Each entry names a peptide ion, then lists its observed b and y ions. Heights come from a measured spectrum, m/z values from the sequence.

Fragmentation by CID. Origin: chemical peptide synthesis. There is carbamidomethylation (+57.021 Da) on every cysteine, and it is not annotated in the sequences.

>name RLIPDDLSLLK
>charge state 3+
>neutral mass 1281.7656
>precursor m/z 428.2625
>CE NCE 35
#1 1023.583,10 <b9>
#2 910.499,6 <b8>
#3 900.504,29 <y8>
#4 823.467,6 <b7>
#5 803.451,46 <y7>
#6 710.383,277 <b6>
#7 688.424,180 <y6>
#8 595.356,113 <b5>
#9 573.397,182 <y5>
#10 568.837,212 <b10^2+>
#11 512.295,84 <b9^2+>
#12 507.298,48 <y9^2+>
#13 480.329,17 <b4>
#14 460.313,999 <y4>
#15 455.753,161 <b8^2+>
#16 450.755,846 <y8^2+>
#17 412.237,440 <b7^2+>
#18 402.229,57 <y7^2+>
#19 383.277,787 <b3>
#20 373.281,232 <y3>
#21 355.695,156 <b6^2+>
#22 344.716,142 <y6^2+>
#23 298.182,127 <b5^2+>
#24 287.202,95 <y5^2+>
#25 270.192,104 <b2>
#26 260.197,91 <y2>
#27 240.668,56 <b4^2+>
#28 230.660,19 <y4^2+>
#29 192.142,22 <b3^2+>
#30 187.144,17 <y3^2+>
#31 147.113,90 <y1>

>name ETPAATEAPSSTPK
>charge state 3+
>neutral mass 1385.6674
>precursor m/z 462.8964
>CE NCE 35
#1 868.405,1 <b9>
#2 816.410,8 <y8>
#3 771.352,46 <b8>
#4 700.315,122 <b7>
#5 687.367,277 <y7>
#6 629.320,95 <y13^2+>
#7 616.330,511 <y6>
#8 578.796,999 <y12^2+>
#9 571.272,45 <b6>
#10 530.269,60 <y11^2+>
#11 519.277,29 <y5>
#12 494.751,226 <y10^2+>
#13 470.225,31 <b5>
#14 432.245,73 <y4>
#15 408.709,178 <y8^2+>
#16 399.187,12 <b4>
#17 345.213,44 <y3>
#18 344.187,138 <y7^2+>
#19 328.150,10 <b3>
#20 308.669,150 <y6^2+>
#21 260.142,16 <y5^2+>
#22 244.166,35 <y2>
#23 231.098,169 <b2>
#24 173.110,8 <y3^2+>
#25 147.113,17 <y1>

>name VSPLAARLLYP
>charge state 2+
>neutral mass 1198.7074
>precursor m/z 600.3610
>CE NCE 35
#1 1100.646,1 <y10>
#2 1084.651,409 <b10>
#3 1013.614,9 <y9>
#4 921.588,999 <b9>
#5 916.561,3 <y8>
#6 808.504,21 <b8>
#7 803.477,13 <y7>
#8 732.440,22 <y6>
#9 695.420,19 <b7>
#10 661.403,13 <y5>
#11 550.827,2 <y10^2+>
#12 542.829,956 <b10^2+>
#13 539.319,9 <b6>
#14 507.311,228 <y9^2+>
#15 505.302,9 <y4>
#16 468.282,13 <b5>
#17 461.298,56 <b9^2+>
#18 458.784,1 <y8^2+>
#19 404.756,5 <b8^2+>
#20 402.242,1 <y7^2+>
#21 397.245,5 <b4>
#22 392.218,5 <y3>
#23 331.205,1 <y5^2+>
#24 279.134,470 <y2>
#25 187.108,1 <b2>

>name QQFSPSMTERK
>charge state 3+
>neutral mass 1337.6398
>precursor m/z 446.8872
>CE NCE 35
#1 935.461,1 <y8>
#2 848.429,2 <y7>
#3 806.350,1 <b7>
#4 751.377,1 <y6>
#5 675.310,6 <b6>
#6 664.345,8 <y5>
#7 605.798,9 <y10^2+>
#8 588.278,21 <b5>
#9 541.769,999 <y9^2+>
#10 533.304,25 <y4>
#11 491.225,3 <b4>
#12 468.234,586 <y8^2+>
#13 424.718,553 <y7^2+>
#14 404.193,19 <b3>
#15 376.192,9 <y6^2+>
#16 332.676,7 <y5^2+>
#17 303.214,29 <y2>
#18 267.156,15 <y4^2+>
#19 257.124,18 <b2>
#20 152.111,6 <y2^2+>
#21 147.113,16 <y1>

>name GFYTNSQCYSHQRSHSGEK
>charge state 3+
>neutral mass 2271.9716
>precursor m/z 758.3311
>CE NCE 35
#1 1475.644,10 <y12>
#2 1315.614,11 <y11>
#3 1108.482,59 <y18^2+>
#4 1065.518,71 <y9>
#5 1063.940,263 <b18^2+>
#6 999.419,11 <b17^2+>
#7 970.908,96 <b16^2+>
#8 953.416,999 <y16^2+>
#9 927.392,49 <b15^2+>
#10 902.893,658 <y15^2+>
#11 858.863,25 <b14^2+>
#12 845.871,633 <y14^2+>
#13 802.355,250 <y13^2+>
#14 800.401,40 <y7>
#15 798.342,30 <b7>
#16 738.326,234 <y12^2+>
#17 737.296,205 <b12^2+>
#18 673.267,21 <b11^2+>
#19 658.311,139 <y11^2+>
#20 644.300,39 <y6>
#21 583.251,21 <b5>
#22 576.779,91 <y10^2+>
#23 557.268,25 <y5>
#24 533.263,37 <y9^2+>
#25 469.208,49 <b4>
#26 464.733,20 <y8^2+>
#27 420.209,4 <y4>
#28 400.704,6 <y7^2+>
#29 368.160,36 <b3>
#30 333.177,5 <y3>
#31 279.138,7 <y5^2+>
#32 276.155,17 <y2>

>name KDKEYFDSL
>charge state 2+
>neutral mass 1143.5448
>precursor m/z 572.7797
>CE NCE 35
#1 1016.457,613 <y8>
#2 1013.457,129 <b8>
#3 926.425,867 <b7>
#4 901.430,231 <y7>
#5 811.398,546 <b6>
#6 773.335,47 <y6>
#7 664.330,365 <b5>
#8 644.293,181 <y5>
#9 507.232,622 <b8^2+>
#10 501.267,224 <b4>
#11 481.229,141 <y4>
#12 463.716,999 <b7^2+>
#13 451.219,49 <y7^2+>
#14 406.203,66 <b6^2+>
#15 372.224,142 <b3>
#16 334.161,107 <y3>
#17 251.137,9 <b4^2+>
#18 244.129,145 <b2>
#19 219.134,433 <y2>

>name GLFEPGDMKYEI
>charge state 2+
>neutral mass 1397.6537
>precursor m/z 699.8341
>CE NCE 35
#1 1267.566,72 <b11>
#2 1228.555,21 <y10>
#3 1138.524,79 <b10>
#4 1081.487,90 <y9>
#5 975.460,57 <b9>
#6 952.444,999 <y8>
#7 855.392,28 <y7>
#8 847.365,46 <b8>
#9 798.370,28 <y6>
#10 716.325,30 <b7>
#11 683.343,81 <y5>
#12 671.323,51 <y11^2+>
#13 634.287,541 <b11^2+>
#14 614.781,148 <y10^2+>
#15 601.298,23 <b6>
#16 552.303,74 <y4>
#17 544.277,15 <b5>
#18 541.247,38 <y9^2+>
#19 488.234,16 <b9^2+>
#20 476.726,48 <y8^2+>
#21 447.224,242 <b4>
#22 428.199,4 <y7^2+>
#23 424.208,37 <y3>
#24 318.181,100 <b3>
#25 261.145,22 <y2>

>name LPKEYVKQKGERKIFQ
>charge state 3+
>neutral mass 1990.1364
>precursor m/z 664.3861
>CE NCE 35
#1 1300.726,8 <b11>
#2 1261.738,3 <y10>
#3 1171.683,2 <b10>
#4 1133.643,13 <y9>
#5 1114.662,8 <b9>
#6 1005.584,42 <y8>
#7 986.567,22 <b8>
#8 939.533,335 <y15^2+>
#9 923.041,559 <b15^2+>
#10 891.007,828 <y14^2+>
#11 877.489,154 <y7>
#12 858.508,79 <b7>
#13 849.507,208 <b14^2+>
#14 826.960,999 <y13^2+>
#15 820.468,22 <y6>
#16 792.965,99 <b13^2+>
#17 762.438,475 <y12^2+>
#18 730.413,55 <b6>
#19 728.917,18 <b12^2+>
#20 691.425,66 <y5>
#21 680.907,126 <y11^2+>
#22 650.867,42 <b11^2+>
#23 631.372,154 <y10^2+>
#24 631.345,154 <b5>
#25 586.345,42 <b10^2+>
#26 567.325,89 <y9^2+>
#27 557.835,121 <b9^2+>
#28 535.324,24 <y4>
#29 503.296,38 <y8^2+>
#30 493.787,37 <b8^2+>
#31 468.282,56 <b4>
#32 439.248,42 <y7^2+>
#33 407.229,6 <y3>
#34 346.216,20 <y5^2+>
#35 339.239,46 <b3>
#36 316.176,4 <b5^2+>
#37 294.145,54 <y2>
#38 268.166,6 <y4^2+>
#39 211.144,19 <b2>

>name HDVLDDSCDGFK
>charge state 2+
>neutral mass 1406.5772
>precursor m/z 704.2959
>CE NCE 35
#1 1270.526,406 <y11>
#2 1261.479,151 <b11>
#3 1155.499,773 <y10>
#4 1114.411,71 <b10>
#5 1057.389,682 <b9>
#6 1056.430,631 <y9>
#7 943.346,467 <y8>
#8 942.362,26 <b8>
#9 828.319,382 <y7>
#10 782.332,34 <b7>
#11 713.292,321 <y6>
#12 695.299,999 <b6>
#13 635.766,5 <y11^2+>
#14 631.243,37 <b11^2+>
#15 626.260,50 <y5>
#16 580.273,286 <b5>
#17 578.253,11 <y10^2+>
#18 557.709,76 <b10^2+>
#19 529.198,25 <b9^2+>
#20 528.719,9 <y9^2+>
#21 472.177,18 <y8^2+>
#22 471.685,21 <b8^2+>
#23 466.230,61 <y4>
#24 465.246,180 <b4>
#25 391.669,8 <b7^2+>
#26 357.150,8 <y6^2+>
#27 352.162,299 <b3>
#28 351.203,272 <y3>
#29 348.153,7 <b6^2+>
#30 294.181,16 <y2>
#31 253.093,331 <b2>

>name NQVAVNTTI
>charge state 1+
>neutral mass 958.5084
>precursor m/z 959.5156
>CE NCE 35
#1 845.473,48 <y8>
#2 828.421,999 <b8>
#3 727.373,693 <b7>
#4 717.414,238 <y7>
#5 626.326,211 <b6>
#6 618.346,270 <y6>
#7 547.309,103 <y5>
#8 512.283,616 <b5>
#9 448.240,7 <y4>
#10 413.214,358 <b4>
#11 342.177,188 <b3>
#12 334.197,14 <y3>

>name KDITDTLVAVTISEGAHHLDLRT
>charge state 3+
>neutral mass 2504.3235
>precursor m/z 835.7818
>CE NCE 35
#1 1832.002,1 <y17>
#2 1751.917,7 <b17>
#3 1718.918,7 <y16>
#4 1619.850,25 <y15>
#5 1614.859,22 <b16>
#6 1548.813,13 <y14>
#7 1543.821,6 <b15>
#8 1486.800,15 <b14>
#9 1449.745,53 <y13>
#10 1357.757,8 <b13>
#11 1348.697,32 <y12>
#12 1270.725,30 <b12>
#13 1235.613,127 <y11>
#14 1193.640,34 <b22^2+>
#15 1189.122,713 <y22^2+>
#16 1157.641,62 <b11>
#17 1148.581,52 <y10>
#18 1131.608,316 <y21^2+>
#19 1115.589,51 <b21^2+>
#20 1075.066,379 <y20^2+>
#21 1059.047,999 <b20^2+>
#22 1056.594,115 <b10>
#23 1024.542,211 <y19^2+>
#24 1019.538,147 <y9>
#25 1001.534,110 <b19^2+>
#26 967.029,329 <y18^2+>
#27 962.517,52 <y8>
#28 957.525,105 <b9>
#29 944.992,65 <b18^2+>
#30 916.505,142 <y17^2+>
#31 891.480,133 <y7>
#32 886.488,136 <b8>
#33 876.462,71 <b17^2+>
#34 859.963,109 <y16^2+>
#35 810.429,282 <y15^2+>
#36 807.933,117 <b16^2+>
#37 787.420,154 <b7>
#38 774.910,111 <y14^2+>
#39 772.414,56 <b15^2+>
#40 754.421,216 <y6>
#41 743.904,20 <b14^2+>
#42 725.376,90 <y13^2+>
#43 674.336,58 <b6>
#44 618.310,78 <y11^2+>
#45 617.362,75 <y5>
#46 579.324,18 <b11^2+>
#47 573.288,84 <b5>
#48 510.273,55 <y9^2+>
#49 504.278,51 <y4>
#50 481.762,22 <y8^2+>
#51 479.266,13 <b9^2+>
#52 458.261,19 <b4>
#53 446.243,27 <y7^2+>
#54 443.748,9 <b8^2+>
#55 394.213,5 <b7^2+>
#56 389.251,492 <y3>
#57 377.714,9 <y6^2+>
#58 357.213,40 <b3>
#59 309.184,2 <y5^2+>
#60 287.148,1 <b5^2+>
#61 276.167,15 <y2>
#62 244.129,11 <b2>

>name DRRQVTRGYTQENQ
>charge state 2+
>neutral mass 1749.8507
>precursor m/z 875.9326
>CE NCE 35
#1 1479.730,20 <y12>
#2 1323.629,19 <y11>
#3 1195.570,12 <y10>
#4 1132.597,1 <b9>
#5 1096.502,5 <y9>
#6 995.454,8 <y8>
#7 969.534,1 <b8>
#8 912.512,7 <b7>
#9 839.353,32 <y7>
#10 818.419,999 <y13^2+>
#11 802.898,169 <b13^2+>
#12 782.332,21 <y6>
#13 745.877,112 <b12^2+>
#14 740.369,40 <y12^2+>
#15 681.355,7 <b11^2+>
#16 655.363,10 <b5>
#17 619.268,7 <y5>
#18 617.326,1 <b10^2+>
#19 566.802,5 <b9^2+>
#20 556.295,3 <b4>
#21 498.231,2 <y8^2+>
#22 485.270,2 <b8^2+>
#23 428.236,6 <b3>
#24 390.162,2 <y3>
#25 272.135,2 <b2>
#26 261.119,2 <y2>

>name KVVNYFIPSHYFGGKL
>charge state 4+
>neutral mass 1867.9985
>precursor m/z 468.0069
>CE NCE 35
#1 1185.641,1 <b10>
#2 1118.599,1 <y10>
#3 1005.515,2 <y9>
#4 908.462,1 <y8>
#5 869.459,1 <b15^2+>
#6 864.498,129 <b7>
#7 821.430,10 <y7>
#8 821.425,10 <y14^2+>
#9 805.412,18 <b14^2+>
#10 751.414,999 <b6>
#11 748.390,7 <b12^2+>
#12 714.869,6 <y12^2+>
#13 684.372,14 <y6>
#14 674.856,20 <b11^2+>
#15 633.338,265 <y11^2+>
#16 604.345,391 <b5>
#17 593.324,7 <b10^2+>
#18 580.975,62 <y15^3+>
#19 559.803,733 <y10^2+>
#20 537.277,8 <b14^3+>
#21 524.795,5 <b9^2+>
#22 521.308,22 <y5>
#23 518.270,4 <b13^3+>
#24 514.930,8 <y13^3+>
#25 499.263,11 <b12^3+>
#26 481.279,5 <b8^2+>
#27 476.915,15 <y12^3+>
#28 454.735,71 <y8^2+>
#29 450.240,131 <b11^3+>
#30 441.282,58 <b4>
#31 432.753,778 <b7^2+>
#32 422.561,100 <y11^3+>
#33 411.219,106 <y7^2+>
#34 376.211,450 <b6^2+>
#35 374.240,240 <y4>
#36 342.689,9 <y6^2+>
#37 335.843,856 <y9^3+>
#38 327.239,44 <b3>
#39 317.218,19 <y3>
#40 302.676,23 <b5^2+>
#41 274.482,9 <y7^3+>
#42 261.158,25 <y5^2+>
#43 260.197,9 <y2>
#44 228.171,15 <b2>
#45 221.145,3 <b4^2+>
#46 187.624,4 <y4^2+>
#47 164.123,1 <b3^2+>
#48 159.113,2 <y3^2+>
#49 132.102,3 <y1>

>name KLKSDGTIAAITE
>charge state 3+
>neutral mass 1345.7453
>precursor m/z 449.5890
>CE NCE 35
#1 1098.652,1 <b11>
#2 985.568,7 <b10>
#3 914.531,2 <b9>
#4 890.447,1 <y9>
#5 843.493,3 <b8>
#6 775.420,1 <y8>
#7 730.409,6 <b7>
#8 718.398,1 <y7>
#9 629.362,9 <b6>
#10 617.350,3 <y6>
#11 600.353,999 <b12^2+>
#12 572.340,9 <b5>
#13 553.290,23 <y11^2+>
#14 549.830,764 <b11^2+>
#15 504.266,6 <y5>
#16 493.287,181 <b10^2+>
#17 457.769,17 <b9^2+>
#18 433.229,26 <y4>
#19 422.250,18 <b8^2+>
#20 370.281,12 <b3>
#21 365.708,5 <b7^2+>
#22 362.192,39 <y3>
#23 315.184,6 <b6^2+>
#24 286.674,11 <b5^2+>
#25 249.108,356 <y2>
#26 242.186,13 <b2>
#27 229.160,3 <b4^2+>
#28 148.060,173 <y1>